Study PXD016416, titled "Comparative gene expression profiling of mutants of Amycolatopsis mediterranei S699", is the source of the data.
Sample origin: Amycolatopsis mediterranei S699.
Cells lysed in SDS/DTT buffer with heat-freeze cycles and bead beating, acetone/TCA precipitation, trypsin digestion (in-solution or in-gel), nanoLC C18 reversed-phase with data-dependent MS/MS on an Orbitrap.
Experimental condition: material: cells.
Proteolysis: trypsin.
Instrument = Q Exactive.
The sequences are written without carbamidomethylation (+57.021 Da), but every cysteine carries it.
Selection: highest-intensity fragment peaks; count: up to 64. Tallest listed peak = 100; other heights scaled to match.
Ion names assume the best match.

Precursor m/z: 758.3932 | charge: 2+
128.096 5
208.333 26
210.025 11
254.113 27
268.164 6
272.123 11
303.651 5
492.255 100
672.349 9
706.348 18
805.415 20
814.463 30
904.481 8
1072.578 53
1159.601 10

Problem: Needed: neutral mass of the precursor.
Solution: Mass (neutral) 1514.772 Da, computed as (m/z − 1.00728) × 2.

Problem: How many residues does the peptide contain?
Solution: Number of residues: 15.

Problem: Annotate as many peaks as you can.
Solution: y4 (492.255) | y6 +VD (706.348) | y7 +V (805.415) | y8 +V (904.481) | y10 +PA (1072.578) | y11 +S (1159.601) | y13(2+) +PS (672.349) | internal PSS-H2O (254.113) | internal PAV (268.164) | internal PSS (272.123)

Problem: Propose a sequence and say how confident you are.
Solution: ATPSSPAVVVDPGYR [0.99]